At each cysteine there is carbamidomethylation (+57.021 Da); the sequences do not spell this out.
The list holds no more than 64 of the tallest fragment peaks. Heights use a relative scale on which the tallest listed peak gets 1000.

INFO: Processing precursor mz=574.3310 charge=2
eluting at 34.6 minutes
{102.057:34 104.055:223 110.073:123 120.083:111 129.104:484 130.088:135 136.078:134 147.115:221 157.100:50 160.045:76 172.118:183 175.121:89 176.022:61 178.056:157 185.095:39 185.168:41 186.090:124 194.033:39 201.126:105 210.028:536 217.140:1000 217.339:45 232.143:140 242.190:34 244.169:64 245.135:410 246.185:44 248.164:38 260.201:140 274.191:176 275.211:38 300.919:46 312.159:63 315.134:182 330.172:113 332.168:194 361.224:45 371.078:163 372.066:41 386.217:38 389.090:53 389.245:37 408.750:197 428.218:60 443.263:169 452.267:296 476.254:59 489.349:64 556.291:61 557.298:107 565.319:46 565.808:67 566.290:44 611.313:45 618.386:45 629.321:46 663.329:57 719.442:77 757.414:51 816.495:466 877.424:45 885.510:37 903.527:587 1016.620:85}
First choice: MLSPTETLKK (very high, 99%)
Modified residues: none
Calculated mass: 1146.6318 Da
Precursor error: +13.6 ppm
Share of listed intensity explained: 57%
Bonds covered: 8 of 9
Neutral mass: 1146.647 Da
Fragment assignments:
mz,ion
217.14,a(2)
903.53,y(8)
129.10,y(1)-H2O
816.50,y(7)
245.14,b(2)
452.27,y(8)++
104.06,Imm-M
147.12,y(1)
408.75,y(7)++
332.17,b(3)
443.26,y(8)-H2O++
130.09,y(1)-NH3
201.13,internal LS
1016.62,y(9)
719.44,y(6)
489.35,y(4)
157.10,internal SP-CO
618.39,y(5)
185.10,internal SP
275.21,y(2)
885.51,y(8)-H2O
102.06,Imm-E
242.19,internal LK

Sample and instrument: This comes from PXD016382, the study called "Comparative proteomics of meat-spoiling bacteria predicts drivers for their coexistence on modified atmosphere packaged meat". The sample: material: bacterial cells; medium: meat simulation medium; time: exponential growth phase. Digestion: trypsin. The instrument was Q Exactive HF-X, and the fragmentation method was HCD.